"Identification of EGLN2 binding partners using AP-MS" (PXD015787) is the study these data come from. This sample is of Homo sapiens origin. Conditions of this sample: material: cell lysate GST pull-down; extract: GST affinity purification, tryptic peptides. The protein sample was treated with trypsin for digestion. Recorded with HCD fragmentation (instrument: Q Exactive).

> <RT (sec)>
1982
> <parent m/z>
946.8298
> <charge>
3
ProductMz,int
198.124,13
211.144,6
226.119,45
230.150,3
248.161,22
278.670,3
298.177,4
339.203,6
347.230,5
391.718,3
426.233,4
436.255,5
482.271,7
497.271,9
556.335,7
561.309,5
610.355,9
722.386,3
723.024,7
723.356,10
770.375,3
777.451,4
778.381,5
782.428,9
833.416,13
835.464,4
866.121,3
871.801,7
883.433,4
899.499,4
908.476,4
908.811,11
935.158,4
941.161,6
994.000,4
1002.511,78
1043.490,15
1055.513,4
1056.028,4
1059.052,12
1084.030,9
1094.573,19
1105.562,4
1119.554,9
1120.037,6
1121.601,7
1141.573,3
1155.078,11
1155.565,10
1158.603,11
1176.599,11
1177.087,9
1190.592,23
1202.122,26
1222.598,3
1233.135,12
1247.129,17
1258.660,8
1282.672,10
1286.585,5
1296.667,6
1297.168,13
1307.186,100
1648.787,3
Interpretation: PQPLSQALPQLPGSSSEPLEPEPGRAR (0.90)
PTMs: none; Monoisotopic mass: 2837.4672 Da; Intensity explained: 62%; From protein: Prolyl hydroxylase EGLN2 (EGLN2, Q96KS0); Residues: 7-33; Observed mass: 2837.468 Da
Ion assignments:
* 556.335 = y(5)
* 278.670 = y(5)²⁺
* 782.428 = y(7) +PE
* 391.718 = y(7)²⁺
* 1121.601 = y(10) +PLE
* 561.309 = y(10)²⁺
* 833.416 = y(16)²⁺
* 1002.511 = y(19)²⁺ +PQL
* 1059.052 = y(20)²⁺ +L
* 1094.573 = y(21)²⁺ +A
* 1158.603 = y(22)²⁺ +Q
* 1202.122 = y(23)²⁺ +S
* 1258.660 = y(24)²⁺ +L
* 1307.186 = y(25)²⁺ +P
* 226.119 = b(2) +PQ
* 436.255 = b(4) +PL
* 722.386 = b(7) +SQA
* 835.464 = b(8) +L
* 1297.168 = b(25)²⁺
* 1648.787 = y(16)-NH3
* 994.000 = y(19)-NH3²⁺
* 198.124 = a(2)
* 941.161 = prec-NH3³⁺
* 211.144 = int PL
* 298.177 = int PLS
* 339.203 = int QPL
* 426.233 = int QPLS
* 497.271 = int PLSQA
* 610.355 = int PLSQAL